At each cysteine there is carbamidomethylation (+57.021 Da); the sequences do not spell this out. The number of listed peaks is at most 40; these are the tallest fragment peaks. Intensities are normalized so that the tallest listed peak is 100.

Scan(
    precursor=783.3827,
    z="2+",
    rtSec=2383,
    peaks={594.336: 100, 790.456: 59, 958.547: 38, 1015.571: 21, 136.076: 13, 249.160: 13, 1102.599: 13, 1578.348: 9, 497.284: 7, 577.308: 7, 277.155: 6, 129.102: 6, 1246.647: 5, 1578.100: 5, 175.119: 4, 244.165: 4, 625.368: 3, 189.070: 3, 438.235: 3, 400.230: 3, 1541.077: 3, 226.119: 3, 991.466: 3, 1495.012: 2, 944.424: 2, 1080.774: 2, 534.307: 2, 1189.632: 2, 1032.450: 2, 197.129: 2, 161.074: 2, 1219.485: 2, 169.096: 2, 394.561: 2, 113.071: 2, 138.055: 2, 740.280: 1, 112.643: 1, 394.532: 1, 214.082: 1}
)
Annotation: 175.119: y1 +R; 400.230: y4 +PAG; 497.284: y5 +P; 594.336: y6 +P; 790.456: y8 +PV; 958.547: y10 +PA; 1015.571: y11 +G; 1102.599: y12 +S; 1189.632: y13 +S; 1246.647: y14 +G; 189.070: b2 +GM; 577.308: y6-NH3; 161.074: a2; 169.096: int(PA); 197.129: int(PV); 226.119: int(GPA)
Peptide: GMMGSSGPAPVPPPAGR
Estimated confidence: 99%
Close rivals: -
PTMs: none
Formula: C66H108N20O20S2
Mass error: +1.2 ppm
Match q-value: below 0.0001
Precursor neutral mass: 1564.751 Da

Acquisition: Species of origin: Schistosoma mansoni. Experimental condition: material: esophageal fragment; time: adult, 45 days after mouse infection. Proteolysis was carried out with trypsin.